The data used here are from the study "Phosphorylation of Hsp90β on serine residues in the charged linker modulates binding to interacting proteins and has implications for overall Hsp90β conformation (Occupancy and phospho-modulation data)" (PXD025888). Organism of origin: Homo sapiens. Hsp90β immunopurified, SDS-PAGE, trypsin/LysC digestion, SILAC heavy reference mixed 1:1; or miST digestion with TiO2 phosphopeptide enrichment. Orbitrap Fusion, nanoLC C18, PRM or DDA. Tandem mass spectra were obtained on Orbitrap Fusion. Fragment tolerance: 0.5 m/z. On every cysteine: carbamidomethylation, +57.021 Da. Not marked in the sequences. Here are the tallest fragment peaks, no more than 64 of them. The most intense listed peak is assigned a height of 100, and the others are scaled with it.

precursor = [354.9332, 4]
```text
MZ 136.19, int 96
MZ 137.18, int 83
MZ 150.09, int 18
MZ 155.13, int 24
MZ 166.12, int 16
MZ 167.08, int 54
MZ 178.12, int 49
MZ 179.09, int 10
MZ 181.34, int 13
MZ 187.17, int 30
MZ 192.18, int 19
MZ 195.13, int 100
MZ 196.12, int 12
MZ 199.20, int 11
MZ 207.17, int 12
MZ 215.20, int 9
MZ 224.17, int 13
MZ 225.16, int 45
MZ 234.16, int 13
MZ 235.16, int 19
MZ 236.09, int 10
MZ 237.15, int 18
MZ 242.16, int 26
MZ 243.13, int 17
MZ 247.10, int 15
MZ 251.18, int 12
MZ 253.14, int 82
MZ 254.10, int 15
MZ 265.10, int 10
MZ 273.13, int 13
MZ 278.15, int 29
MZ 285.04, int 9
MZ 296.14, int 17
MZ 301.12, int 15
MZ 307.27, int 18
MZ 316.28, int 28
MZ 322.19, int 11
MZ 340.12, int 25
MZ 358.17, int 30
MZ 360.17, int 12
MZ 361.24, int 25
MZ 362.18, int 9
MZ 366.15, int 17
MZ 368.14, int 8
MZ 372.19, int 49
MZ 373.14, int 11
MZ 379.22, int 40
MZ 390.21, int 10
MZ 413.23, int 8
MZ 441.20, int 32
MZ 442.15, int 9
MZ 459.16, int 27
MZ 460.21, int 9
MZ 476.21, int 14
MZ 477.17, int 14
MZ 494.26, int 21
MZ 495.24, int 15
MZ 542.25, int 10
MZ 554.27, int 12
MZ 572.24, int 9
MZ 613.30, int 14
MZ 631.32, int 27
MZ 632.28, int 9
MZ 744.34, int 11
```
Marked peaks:
ion	m/z
Imm-Y	136.19
y(1)	155.13
y(2)-H2O	224.17
y(2)	242.16
b(3)-H2O	278.15
b(3)	296.14
y(3)-H2O	361.24
y(3)	379.22
b(4)-H2O	441.20
b(4)-H2O 13C	442.15
b(4)	459.16
b(4) 13C	460.21
y(4)-H2O	476.21
y(4)-NH3	477.17
y(4)	494.26
b(5)-H2O	542.25
y(5)-H2O	613.30
y(5)	631.32
y(5) 13C	632.28
y(6)	744.34
Ranking: {"TGHYTLIHDHSK(+8)": "secure"}
PTMs: a heavy SILAC label on K12; Chemical formula: C56[13C]6H93N17[15N]2O19; Monoisotopic mass: 1415.7037 Da; Error: -0.0 ppm; Share of listed intensity explained: 32%; Bond coverage: 8 of 11; Species: Homo sapiens; Neutral mass: 1415.704 Da; Stretches of unproven order: T1-H3, T5-L6